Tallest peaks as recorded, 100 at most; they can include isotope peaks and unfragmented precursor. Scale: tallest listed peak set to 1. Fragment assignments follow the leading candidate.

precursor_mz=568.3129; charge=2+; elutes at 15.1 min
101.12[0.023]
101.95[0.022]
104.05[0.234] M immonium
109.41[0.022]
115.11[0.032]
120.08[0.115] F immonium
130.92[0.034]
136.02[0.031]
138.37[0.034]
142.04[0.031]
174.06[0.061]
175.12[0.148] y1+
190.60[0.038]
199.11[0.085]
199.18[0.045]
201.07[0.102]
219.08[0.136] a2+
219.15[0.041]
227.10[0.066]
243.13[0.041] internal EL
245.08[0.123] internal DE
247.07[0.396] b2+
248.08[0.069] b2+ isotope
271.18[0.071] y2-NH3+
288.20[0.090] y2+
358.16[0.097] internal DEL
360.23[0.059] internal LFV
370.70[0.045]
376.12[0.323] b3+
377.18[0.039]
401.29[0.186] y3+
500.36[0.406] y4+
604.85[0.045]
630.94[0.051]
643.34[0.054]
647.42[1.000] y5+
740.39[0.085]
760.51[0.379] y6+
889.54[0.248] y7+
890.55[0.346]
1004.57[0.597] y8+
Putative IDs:
  MDELFVLIR	99%
Elemental formula: C52H86N12O14S | Monoisotopic mass: 1134.6107 Da | Precursor mass error: +0.5 ppm | Matched intensity: 78% | Bond coverage: 8 of 8 | Measured neutral mass: 1134.611 Da | Order not fixed by the main ion series: none

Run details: The protease used was trypsin. MS instrument: Orbitrap Fusion Lumos.